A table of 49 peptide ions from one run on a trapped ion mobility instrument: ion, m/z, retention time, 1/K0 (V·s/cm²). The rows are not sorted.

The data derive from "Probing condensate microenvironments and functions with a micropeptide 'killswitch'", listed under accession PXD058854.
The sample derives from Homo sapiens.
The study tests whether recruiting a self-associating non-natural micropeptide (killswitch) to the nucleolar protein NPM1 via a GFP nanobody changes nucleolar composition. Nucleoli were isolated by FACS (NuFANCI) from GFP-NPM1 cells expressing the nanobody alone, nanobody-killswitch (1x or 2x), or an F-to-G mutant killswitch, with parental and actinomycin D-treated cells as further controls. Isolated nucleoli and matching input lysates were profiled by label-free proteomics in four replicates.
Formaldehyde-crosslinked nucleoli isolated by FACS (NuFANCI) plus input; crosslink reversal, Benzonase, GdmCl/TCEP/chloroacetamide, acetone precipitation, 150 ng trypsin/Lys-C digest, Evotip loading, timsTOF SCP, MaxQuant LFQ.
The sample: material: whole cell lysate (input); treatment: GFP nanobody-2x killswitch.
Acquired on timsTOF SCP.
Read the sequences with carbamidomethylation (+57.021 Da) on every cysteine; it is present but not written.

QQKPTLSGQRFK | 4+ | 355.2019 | 13.9 min | 0.703
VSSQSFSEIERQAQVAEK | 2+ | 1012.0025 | 31.3 min | 1.241
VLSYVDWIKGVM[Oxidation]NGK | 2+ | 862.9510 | 40.4 min | 1.152
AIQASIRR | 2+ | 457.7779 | 13.5 min | 0.824
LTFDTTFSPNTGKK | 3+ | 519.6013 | 31.5 min | 0.788
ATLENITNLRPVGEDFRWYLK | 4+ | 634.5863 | 49.1 min | 0.919
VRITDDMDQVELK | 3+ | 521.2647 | 31.5 min | 0.773
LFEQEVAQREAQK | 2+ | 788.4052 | 21.0 min | 1.077
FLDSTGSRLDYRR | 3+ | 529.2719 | 22.3 min | 0.837
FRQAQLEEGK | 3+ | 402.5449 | 14.3 min | 0.747
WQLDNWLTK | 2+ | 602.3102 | 35.9 min | 0.940
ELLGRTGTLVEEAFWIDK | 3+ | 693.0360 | 52.2 min | 0.881
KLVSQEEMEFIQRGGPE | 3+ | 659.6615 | 34.8 min | 0.920
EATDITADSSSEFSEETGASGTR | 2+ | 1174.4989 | 27.3 min | 1.241
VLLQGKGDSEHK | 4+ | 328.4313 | 11.8 min | 0.688
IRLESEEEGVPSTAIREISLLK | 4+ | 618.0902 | 45.1 min | 0.877
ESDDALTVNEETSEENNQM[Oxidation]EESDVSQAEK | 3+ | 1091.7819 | 25.1 min | 1.066
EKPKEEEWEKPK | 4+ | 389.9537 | 11.7 min | 0.718
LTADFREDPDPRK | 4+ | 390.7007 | 19.4 min | 0.723
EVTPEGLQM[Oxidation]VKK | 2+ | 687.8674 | 19.2 min | 0.983
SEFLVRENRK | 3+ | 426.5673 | 14.9 min | 0.713
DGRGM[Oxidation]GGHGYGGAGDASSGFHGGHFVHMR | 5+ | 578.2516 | 19.6 min | 0.909
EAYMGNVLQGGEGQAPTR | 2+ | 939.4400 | 30.4 min | 1.117
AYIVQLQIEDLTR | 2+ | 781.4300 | 48.8 min | 1.055
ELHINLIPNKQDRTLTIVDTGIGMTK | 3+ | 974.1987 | 44.5 min | 1.068
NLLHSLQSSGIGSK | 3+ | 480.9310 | 30.8 min | 0.749
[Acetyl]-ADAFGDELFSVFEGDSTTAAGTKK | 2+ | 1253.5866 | 61.7 min | 1.402
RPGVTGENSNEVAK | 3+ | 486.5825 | 11.7 min | 0.784
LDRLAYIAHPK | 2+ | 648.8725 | 20.0 min | 0.997
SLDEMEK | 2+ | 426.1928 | 14.9 min | 0.771
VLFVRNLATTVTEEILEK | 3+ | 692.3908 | 57.4 min | 0.948
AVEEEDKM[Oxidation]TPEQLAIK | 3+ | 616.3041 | 23.6 min | 0.866
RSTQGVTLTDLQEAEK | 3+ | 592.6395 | 28.0 min | 0.905
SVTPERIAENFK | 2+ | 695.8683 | 29.0 min | 1.019
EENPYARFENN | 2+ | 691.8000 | 24.0 min | 0.955
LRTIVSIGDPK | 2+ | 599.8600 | 28.3 min | 0.964
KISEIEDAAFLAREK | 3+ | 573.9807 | 31.8 min | 0.886
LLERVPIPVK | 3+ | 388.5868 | 34.2 min | 0.760
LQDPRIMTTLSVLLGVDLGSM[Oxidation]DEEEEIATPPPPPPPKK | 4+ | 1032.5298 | 61.4 min | 1.251
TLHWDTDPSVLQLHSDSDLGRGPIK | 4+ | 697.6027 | 40.1 min | 0.950
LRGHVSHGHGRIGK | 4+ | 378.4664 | 10.2 min | 0.706
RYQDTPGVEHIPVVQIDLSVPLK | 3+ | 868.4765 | 48.7 min | 1.008
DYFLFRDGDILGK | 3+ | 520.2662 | 47.8 min | 0.773
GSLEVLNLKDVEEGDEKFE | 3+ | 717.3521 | 43.3 min | 0.939
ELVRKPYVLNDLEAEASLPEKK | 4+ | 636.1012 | 37.8 min | 0.958
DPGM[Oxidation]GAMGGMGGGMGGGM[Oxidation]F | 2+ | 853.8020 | 38.3 min | 1.061
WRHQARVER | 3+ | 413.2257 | 10.8 min | 0.733
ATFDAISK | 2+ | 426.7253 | 20.6 min | 0.761
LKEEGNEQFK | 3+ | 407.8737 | 12.7 min | 0.739